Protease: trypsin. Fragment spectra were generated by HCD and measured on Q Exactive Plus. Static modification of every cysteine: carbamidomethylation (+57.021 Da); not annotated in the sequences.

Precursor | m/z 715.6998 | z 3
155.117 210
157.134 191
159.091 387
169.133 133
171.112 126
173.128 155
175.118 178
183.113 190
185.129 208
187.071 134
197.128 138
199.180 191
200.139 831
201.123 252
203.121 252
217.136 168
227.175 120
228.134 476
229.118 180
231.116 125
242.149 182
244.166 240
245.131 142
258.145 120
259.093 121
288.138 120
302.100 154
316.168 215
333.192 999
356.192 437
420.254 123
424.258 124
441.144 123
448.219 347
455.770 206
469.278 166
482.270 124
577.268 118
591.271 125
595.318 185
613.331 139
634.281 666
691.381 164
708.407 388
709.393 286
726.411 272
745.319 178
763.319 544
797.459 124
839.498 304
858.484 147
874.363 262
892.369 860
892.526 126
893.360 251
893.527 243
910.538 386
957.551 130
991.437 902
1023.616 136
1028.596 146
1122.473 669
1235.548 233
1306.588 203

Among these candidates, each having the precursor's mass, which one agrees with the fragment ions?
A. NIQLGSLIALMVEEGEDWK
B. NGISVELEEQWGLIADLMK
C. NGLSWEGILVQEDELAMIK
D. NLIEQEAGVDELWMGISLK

It is A, NIQLGSLIALMVEEGEDWK.

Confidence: confident
Matched peaks:
333.192 → y2
991.437 → y8
892.369 → y7
200.139 → a2
1122.473 → y9
634.281 → y5
763.319 → y6
228.134 → b2
356.192 → b3
708.407 → b7-H2O
159.091 → Imm-W
910.538 → b9
448.219 → y3
839.498 → b8
709.393 → b7-NH3
726.411 → b7
874.363 → y7-H2O
201.123 → SL internal
203.121 → MV-CO internal
1235.548 → y10
316.168 → y2-NH3
185.129 → IA internal
1306.588 → y11
157.134 → IA-CO internal
199.180 → LI-CO internal
183.113 → SL-H2O internal
595.318 → b6-H2O
242.149 → IQ internal
229.118 → VE internal
745.319 → y6-H2O
217.136 → LM-CO internal
469.278 → b4
173.128 → SL-CO internal
302.100 → GED internal
245.131 → LM internal
613.331 → b6
1023.616 → b10
187.071 → EG internal
171.112 → LG internal
892.526 → b9-H2O
231.116 → MV internal
259.093 → EE internal
258.145 → LGS internal
227.175 → LI internal
577.268 → y4